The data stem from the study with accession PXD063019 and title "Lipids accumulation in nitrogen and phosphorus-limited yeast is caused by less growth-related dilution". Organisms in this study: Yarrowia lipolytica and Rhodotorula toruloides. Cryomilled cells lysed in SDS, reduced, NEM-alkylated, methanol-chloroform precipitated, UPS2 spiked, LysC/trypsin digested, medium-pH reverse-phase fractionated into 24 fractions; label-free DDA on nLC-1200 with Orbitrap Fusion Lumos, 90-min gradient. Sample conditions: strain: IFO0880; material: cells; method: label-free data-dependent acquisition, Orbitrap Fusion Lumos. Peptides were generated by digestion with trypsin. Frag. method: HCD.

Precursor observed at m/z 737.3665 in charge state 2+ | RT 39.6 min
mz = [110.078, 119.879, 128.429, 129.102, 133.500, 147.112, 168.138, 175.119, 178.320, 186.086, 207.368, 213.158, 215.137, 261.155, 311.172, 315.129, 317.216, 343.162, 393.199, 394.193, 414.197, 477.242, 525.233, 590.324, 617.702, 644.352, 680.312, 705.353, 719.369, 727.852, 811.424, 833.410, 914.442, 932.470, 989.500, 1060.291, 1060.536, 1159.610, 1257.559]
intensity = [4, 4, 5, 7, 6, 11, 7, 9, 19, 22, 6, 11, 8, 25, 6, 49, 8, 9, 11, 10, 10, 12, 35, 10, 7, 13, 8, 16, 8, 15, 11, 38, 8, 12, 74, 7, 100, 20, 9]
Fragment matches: y1 175.119; y5 477.242; y6 590.324; y7 705.353; y8 833.410; y9 932.470; y10 989.500; y11 1060.536; y12 1159.610; b2 186.086; b3 315.129; b4 414.197; b6-NH3 525.233; int(NEV) 343.162
ID: ANEVAGVQDLGTSGR (prob. 0.99)
Molecular formula: C59H100N20O24; Precursor mass error: -2.4 ppm; Share of listed intensity explained: 64%; Peptide ends: one end was not made by the enzyme